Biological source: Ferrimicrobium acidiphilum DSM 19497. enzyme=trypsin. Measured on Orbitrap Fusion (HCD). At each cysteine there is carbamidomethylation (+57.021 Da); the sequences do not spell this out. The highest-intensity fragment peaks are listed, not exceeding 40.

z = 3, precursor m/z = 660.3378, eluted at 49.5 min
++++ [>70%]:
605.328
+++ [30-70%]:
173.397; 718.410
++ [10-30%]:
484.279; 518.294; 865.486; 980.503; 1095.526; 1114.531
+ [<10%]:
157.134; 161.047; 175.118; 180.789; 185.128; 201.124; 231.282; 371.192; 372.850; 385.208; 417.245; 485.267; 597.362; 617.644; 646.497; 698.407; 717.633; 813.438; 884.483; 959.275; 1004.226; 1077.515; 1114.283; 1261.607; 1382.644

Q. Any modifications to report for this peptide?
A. No, nothing to report.

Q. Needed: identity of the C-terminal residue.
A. Arginine, i.e. R.

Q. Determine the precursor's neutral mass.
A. Applying (m/z − 1.00728) × 3 yields 1977.992 Da.

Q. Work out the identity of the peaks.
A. 175.12 [y1 +R], 417.25 [y3 +LE], 518.29 [y4 +T], 605.33 [y5 +S], 718.41 [y6 +I], 865.49 [y7 +F], 980.50 [y8 +D], 1095.53 [y9 +D], 1382.64 [y12 +TDA], 185.13 [b2 +AI], 385.21 [b4 +AE], 484.28 [b5 +V], 597.36 [b6 +L], 698.41 [b7 +T], 813.44 [b8 +D], 884.48 [b9 +A], 1114.53 [b11 +DD], 1261.61 [b12 +F], 1077.52 [y9-H2O], 157.13 [a2], 201.12 [IS internal]

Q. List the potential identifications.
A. {"AIAEVLTDADDFISTLER": "99%"}

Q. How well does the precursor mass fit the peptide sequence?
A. The calculated m/z equals 660.3371; accordingly, the error equals +1.0 ppm.

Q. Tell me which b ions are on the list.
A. b2, b4, b5, b6, b7, b8, b9, b11 and b12.

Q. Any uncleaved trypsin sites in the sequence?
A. Missed cleavages: none.